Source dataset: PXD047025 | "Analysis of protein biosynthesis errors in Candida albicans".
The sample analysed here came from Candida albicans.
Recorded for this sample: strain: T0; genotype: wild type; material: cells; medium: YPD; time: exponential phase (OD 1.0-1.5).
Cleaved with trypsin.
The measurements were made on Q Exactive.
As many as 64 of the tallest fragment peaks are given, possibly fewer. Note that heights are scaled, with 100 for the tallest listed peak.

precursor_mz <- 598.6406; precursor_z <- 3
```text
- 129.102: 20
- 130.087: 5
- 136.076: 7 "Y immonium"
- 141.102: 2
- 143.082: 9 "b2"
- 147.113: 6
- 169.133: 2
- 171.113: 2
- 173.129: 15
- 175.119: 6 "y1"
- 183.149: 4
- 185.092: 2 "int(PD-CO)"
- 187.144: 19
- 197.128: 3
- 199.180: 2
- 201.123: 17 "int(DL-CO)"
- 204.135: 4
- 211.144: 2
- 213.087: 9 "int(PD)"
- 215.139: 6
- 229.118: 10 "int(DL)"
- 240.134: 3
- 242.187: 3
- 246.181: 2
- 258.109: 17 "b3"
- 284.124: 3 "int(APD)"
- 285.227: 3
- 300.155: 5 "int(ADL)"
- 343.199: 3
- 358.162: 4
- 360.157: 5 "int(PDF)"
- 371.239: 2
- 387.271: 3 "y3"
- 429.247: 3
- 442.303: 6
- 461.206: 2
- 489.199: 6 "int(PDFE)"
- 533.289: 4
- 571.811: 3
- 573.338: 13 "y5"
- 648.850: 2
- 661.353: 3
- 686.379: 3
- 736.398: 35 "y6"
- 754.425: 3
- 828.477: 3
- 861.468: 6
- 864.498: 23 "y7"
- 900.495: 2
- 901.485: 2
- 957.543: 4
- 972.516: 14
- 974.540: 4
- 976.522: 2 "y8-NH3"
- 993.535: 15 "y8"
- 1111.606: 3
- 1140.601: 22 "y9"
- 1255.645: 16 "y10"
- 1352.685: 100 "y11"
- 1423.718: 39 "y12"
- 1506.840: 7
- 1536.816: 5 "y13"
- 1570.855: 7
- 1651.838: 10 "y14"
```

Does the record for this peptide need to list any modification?
No reportable modification.

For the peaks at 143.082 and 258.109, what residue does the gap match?
Difference 115.027, in line with aspartate (D) (residue mass 115.027).

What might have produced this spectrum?
AADLAPDFEKYGELVR
Match probability: 0.99

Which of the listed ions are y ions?
y1, y3, y5, y6, y7, y8, y9, y10, y11, y12, y13 and y14.

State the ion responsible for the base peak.
What appears at m/z 1352.685 is y11, namely the last 11 residues (PDFEKYGELVR), charge 1+.

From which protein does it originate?
Slr1p (SLR1, A0A1D8PIP0), residues 17 to 32.

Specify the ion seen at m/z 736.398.
The peak at m/z 736.398 belongs to y6, i.e. the last 6 residues (YGELVR), charge 1+.